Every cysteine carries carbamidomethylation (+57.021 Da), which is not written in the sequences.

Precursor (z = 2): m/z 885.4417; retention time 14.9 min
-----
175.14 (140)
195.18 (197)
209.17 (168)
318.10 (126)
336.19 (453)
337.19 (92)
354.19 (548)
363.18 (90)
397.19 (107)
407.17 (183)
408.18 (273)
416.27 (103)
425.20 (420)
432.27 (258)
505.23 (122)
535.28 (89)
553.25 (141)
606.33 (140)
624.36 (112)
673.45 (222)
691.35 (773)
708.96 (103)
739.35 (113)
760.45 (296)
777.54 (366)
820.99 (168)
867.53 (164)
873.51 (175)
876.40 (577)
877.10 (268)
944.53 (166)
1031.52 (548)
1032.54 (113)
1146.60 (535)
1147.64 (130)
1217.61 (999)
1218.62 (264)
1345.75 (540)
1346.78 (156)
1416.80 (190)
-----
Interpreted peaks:
175.14: y1
416.27: y3
673.45: y5
760.45: y6
873.51: y7
944.53: y8
1031.52: y9
1146.60: y10
1217.61: y11
1345.75: y12
1416.80: y13
708.96: y13(2+)
777.54: y14(2+)
820.99: y15(2+)
354.19: b3
425.20: b4
553.25: b5
624.36: b6
739.35: b7
336.19: b3-H2O
407.17: b4-H2O
408.18: b4-NH3
535.28: b5-H2O
606.33: b6-H2O
397.19: a4
876.40: prec-H2O(2+)
1032.54: y9+i
1147.64: y10+i
1218.62: y11+i
1346.78: y12+i
Possible sequences:
* ESHAKADSAISQEQLR	99%
Mods: none | Error: -0.9 ppm | Stretches of unproven order: Q12-E13, Q14-L15

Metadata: Sample source (organism): Sus scrofa domesticus. The sample: strain: Duroc; material: seminal plasma extracellular vesicles; method: nano-LC C18, Orbitrap Fusion Lumos, positive mode, data-dependent acquisition. The sample was digested using trypsin. These are HCD spectra. MS2 resolution: low (0.5 m/z tolerance).